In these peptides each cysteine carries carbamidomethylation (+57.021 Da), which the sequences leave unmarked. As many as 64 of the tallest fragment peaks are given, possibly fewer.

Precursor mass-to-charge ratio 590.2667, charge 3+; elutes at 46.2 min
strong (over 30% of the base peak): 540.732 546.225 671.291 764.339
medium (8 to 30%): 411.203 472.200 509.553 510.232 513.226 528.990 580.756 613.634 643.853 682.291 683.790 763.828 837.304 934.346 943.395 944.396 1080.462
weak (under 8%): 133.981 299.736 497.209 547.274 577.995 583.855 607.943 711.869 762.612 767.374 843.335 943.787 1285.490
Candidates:
  EIWYPHGGFYCDPK, very likely, 90%
Formula: C84H109N19O22S
Precursor mass error: +3.8 ppm
Backbone bonds with an ion: 4 of 13
Observed mass: 1767.778 Da
Labelled peaks: b3-H2O (411.203), y8²⁺ (472.200), y12³⁺ (509.553), y9²⁺ (540.732), y10-NH3²⁺ (580.756), y5 (682.291), y12²⁺ (763.828), y8 (943.395), y9 (1080.462)

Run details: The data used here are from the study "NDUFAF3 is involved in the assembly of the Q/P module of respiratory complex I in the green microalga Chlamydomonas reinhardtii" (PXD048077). Sample from Chlamydomonas reinhardtii. Sample conditions: material: purified mitochondria; extract: immunoprecipitation eluate. Digestion: trypsin. The instrument was Q Exactive.